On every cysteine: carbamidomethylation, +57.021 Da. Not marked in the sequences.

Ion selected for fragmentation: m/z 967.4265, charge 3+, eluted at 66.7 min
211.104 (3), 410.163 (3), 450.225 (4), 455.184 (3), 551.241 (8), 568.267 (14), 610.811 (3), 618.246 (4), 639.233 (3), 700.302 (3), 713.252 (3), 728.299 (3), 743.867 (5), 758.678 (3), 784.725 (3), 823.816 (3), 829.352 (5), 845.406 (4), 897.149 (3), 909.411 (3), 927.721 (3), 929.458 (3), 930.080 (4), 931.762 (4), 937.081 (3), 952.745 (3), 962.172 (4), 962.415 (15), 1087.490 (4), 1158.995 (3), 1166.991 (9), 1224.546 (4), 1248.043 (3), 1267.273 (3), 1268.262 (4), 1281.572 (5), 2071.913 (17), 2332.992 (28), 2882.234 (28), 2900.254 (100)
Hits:
1. NPENLCTPCESDTYITSHGLYCLR [low, 60%]
Neutral mass: 2899.258 Da
Matched peaks: {"2900.25": "p+", "2332.99": "y19+", "2071.91": "y17+", "568.27": "b5+", "1166.99": "y19++", "551.24": "b5-NH3+", "829.35": "b7+", "700.30": "a6+", "728.30": "b6+", "455.18": "b4+"}

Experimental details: The peptides result from digestion with trypsin. Run on timsTOF Pro.